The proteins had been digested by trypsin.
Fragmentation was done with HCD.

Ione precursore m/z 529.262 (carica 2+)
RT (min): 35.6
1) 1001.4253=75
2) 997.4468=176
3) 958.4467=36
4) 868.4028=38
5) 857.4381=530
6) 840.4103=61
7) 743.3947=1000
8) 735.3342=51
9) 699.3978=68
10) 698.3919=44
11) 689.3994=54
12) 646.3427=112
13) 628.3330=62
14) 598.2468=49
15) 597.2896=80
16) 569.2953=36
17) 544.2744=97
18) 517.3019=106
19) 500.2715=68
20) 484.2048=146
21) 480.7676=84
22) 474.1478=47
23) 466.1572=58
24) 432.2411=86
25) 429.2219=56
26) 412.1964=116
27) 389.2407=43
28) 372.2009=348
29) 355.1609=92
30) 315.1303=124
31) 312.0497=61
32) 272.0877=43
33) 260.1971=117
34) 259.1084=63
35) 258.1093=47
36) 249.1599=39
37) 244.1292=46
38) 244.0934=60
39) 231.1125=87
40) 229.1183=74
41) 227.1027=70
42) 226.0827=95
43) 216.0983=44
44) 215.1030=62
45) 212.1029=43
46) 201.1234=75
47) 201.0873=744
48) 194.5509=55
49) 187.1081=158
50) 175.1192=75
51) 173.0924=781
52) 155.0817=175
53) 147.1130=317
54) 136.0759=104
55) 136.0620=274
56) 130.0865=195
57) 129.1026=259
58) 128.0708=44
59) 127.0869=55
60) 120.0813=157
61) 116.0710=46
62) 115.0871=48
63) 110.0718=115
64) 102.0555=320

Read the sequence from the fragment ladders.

With a charge of 2+, the precursor at m/z 529.262 amounts to 1056.509 Da as a neutral molecule.

Start at 19.018 (water plus a proton) and follow the y series from the C-terminus:
y1 147.1130: +128.0952 = K
y2 260.1971: +113.0841 = L/I
y3 389.2407: +129.0436 = a gap consistent with E
y4 517.3019: +128.0612 = Q
y5 646.3427: +129.0408 = E
y6 743.3947: +97.0520 = P
y7 857.4381: +114.0434 = N
Difference between MH+ and the last y ion: 200.08 = a gap, perhaps A + E

With a proton (1.007) as the starting point, the b ladder from the N-terminus reads:
b2 201.0873: +200.0800 = a gap, perhaps A + E
b3 315.1303: +114.0430 = N

These singly charged ions give only part of the sequence: [200.0800]NPEQ[129.0436]LK. L is written for L/I.

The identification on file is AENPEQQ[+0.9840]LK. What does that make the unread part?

The gap of 200.0800 is AE, calculated 200.080.
The gap of 129.0436 is Q[+0.9840], calculated 129.043.
Calculated mass 1056.509 Da; observed 1056.509 Da.

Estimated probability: 98%
Marked peaks:
ion	m/z
imm(E)	102.0555
y1-H2O	129.1026
y1-NH3	130.0865
y1	147.1130
a2	173.0924
b2	201.0873
NP internal	212.1029
EN-CO internal	216.0983
EN-H2O internal	226.0827
PE internal	227.1027
EN internal	244.0934
EQ internal	258.1093
y2	260.1971
b3	315.1303
PEQ internal	355.1609
y6 2+	372.2009
y3	389.2407
y7 2+	429.2219
PEQQ[+0.9840] internal	484.2048
y4-NH3	500.2715
y4	517.3019
PEQQ[+0.9840]L internal	597.2896
y5-H2O	628.3330
y5	646.3427
y6	743.3947
y7-NH3	840.4103
y7	857.4381